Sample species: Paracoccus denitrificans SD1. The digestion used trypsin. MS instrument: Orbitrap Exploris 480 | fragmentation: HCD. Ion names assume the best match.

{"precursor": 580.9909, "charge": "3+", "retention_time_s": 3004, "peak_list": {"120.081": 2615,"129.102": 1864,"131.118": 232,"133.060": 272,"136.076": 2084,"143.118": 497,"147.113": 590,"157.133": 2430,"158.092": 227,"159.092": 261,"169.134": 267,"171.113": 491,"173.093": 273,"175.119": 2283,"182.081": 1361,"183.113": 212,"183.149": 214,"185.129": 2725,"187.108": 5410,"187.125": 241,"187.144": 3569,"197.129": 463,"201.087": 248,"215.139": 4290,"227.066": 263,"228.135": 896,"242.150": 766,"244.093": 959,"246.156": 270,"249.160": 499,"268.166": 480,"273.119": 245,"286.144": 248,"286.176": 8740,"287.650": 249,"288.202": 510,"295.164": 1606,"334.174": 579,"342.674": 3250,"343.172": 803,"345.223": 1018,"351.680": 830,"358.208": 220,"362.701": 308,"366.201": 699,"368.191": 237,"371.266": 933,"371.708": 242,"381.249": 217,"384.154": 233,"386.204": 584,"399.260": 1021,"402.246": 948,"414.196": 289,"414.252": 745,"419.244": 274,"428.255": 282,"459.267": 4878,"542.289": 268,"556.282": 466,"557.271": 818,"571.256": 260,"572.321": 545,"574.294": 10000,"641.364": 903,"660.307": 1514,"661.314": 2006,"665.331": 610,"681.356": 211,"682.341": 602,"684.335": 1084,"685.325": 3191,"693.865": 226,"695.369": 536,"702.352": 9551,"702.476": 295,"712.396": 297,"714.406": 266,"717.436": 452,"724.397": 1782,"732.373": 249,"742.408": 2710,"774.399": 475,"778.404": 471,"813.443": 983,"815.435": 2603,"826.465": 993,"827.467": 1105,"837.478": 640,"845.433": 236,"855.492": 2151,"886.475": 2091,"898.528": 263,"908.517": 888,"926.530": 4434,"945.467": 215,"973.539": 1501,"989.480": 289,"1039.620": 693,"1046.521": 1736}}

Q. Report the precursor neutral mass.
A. 1739.951 Da, found by subtracting 1.00728 from the m/z and multiplying the difference by 3.

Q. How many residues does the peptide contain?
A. Its length is 17 residues.

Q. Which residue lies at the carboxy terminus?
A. Arginine, written R.

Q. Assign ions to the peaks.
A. 143.12 [int(GI-CO)], 157.13 [int(IA-CO)], 158.09 [y1-NH3], 171.11 [int(GI)], 175.12 [y1], 185.13 [int(IA)], 187.14 [int(IT-CO)], 197.13 [int(IT-H2O)], 215.14 [int(IT)], 228.14 [int(GGL)], 242.15 [int(IQ)], 244.09 [int(DQ)], 268.17 [int(TIA-H2O)], 286.18 [int(TIA)], 287.65 [y6++], 288.20 [y2], 345.22 [y3], 351.68 [y7++], 362.70 [b7-H2O++], 371.71 [b7++], 399.26 [int(ITIA)], 402.25 [y4], 414.20 [int(DQGI)], 419.24 [b8-H2O++], 428.26 [b8++], 459.27 [y5], 542.29 [y11-NH3++], 557.27 [y6-NH3], 574.29 [y6], 641.36 [b6], 685.33 [y7-NH3], 702.35 [y7], 724.40 [b7-H2O], 742.41 [b7], 815.44 [y8], 837.48 [b8-H2O], 855.49 [b8], 886.48 [y9], 908.52 [b9-H2O], 926.53 [b9], 1039.62 [b10]

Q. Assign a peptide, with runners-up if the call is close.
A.
1) VKDQGITIAIQN(+0.98)GGGLR: 99%